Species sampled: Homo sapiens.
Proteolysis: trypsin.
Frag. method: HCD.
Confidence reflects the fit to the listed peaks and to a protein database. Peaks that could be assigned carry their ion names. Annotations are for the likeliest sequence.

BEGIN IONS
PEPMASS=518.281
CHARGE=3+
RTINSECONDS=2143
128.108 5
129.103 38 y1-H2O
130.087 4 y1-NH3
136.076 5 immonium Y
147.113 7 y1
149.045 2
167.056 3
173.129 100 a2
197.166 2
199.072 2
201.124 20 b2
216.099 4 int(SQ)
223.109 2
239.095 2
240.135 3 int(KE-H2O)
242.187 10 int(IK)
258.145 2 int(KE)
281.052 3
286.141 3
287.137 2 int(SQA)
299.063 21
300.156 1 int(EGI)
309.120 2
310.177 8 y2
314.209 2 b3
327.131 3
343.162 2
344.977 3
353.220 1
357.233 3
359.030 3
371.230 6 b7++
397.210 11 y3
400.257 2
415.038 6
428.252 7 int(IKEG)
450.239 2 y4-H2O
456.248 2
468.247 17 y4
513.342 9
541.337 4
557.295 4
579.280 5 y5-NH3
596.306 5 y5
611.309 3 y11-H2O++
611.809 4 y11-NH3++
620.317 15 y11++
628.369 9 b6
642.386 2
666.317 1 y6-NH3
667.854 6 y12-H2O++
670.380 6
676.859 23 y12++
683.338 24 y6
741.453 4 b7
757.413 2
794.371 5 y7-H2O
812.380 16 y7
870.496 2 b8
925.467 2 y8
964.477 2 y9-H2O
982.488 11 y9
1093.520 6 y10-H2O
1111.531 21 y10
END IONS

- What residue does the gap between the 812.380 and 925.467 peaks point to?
  A residue mass of 113.084, that of leucine or isoleucine (L/I), matches the observed gap of 113.087.

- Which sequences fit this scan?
  SIIKEGIESQASYK
Certainty: very strong, 99%
Lower-ranked matches: n/a

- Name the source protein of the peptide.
  Disintegrin and metalloproteinase domain-containing protein 2 (ADAM2, Q99965), residues 35 to 48.